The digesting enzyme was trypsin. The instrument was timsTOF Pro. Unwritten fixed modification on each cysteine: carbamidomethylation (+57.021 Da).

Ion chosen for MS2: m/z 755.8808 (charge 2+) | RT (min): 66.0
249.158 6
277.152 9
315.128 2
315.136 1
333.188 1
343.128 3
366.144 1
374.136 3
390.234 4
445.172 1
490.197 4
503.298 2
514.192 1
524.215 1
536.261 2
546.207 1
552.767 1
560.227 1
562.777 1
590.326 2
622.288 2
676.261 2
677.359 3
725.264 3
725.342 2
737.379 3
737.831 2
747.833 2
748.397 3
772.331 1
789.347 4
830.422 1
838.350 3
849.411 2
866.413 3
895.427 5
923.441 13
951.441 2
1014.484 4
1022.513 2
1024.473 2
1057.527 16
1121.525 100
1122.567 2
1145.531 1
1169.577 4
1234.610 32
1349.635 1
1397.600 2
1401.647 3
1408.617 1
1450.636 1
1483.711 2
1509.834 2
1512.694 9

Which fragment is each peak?
a2	249.158
b2	277.152
y2	333.188
int. PEM[+15.9949]	374.136
b3	390.234
int. PEM[+15.9949]A	445.172
y4	503.298
y5	590.326
y6	677.359
y7	748.397
y8	895.427
y9	1024.473
y10-64	1057.527
y10	1121.525
y11	1234.610

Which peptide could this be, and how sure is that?
1) YIIPEM[+15.9949]ASSGIWK	99%

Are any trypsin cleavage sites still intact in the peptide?
None.

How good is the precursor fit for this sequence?
Since the calculated m/z is 755.8842, the error works out to -4.4 ppm.

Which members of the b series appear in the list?
b2 and b3.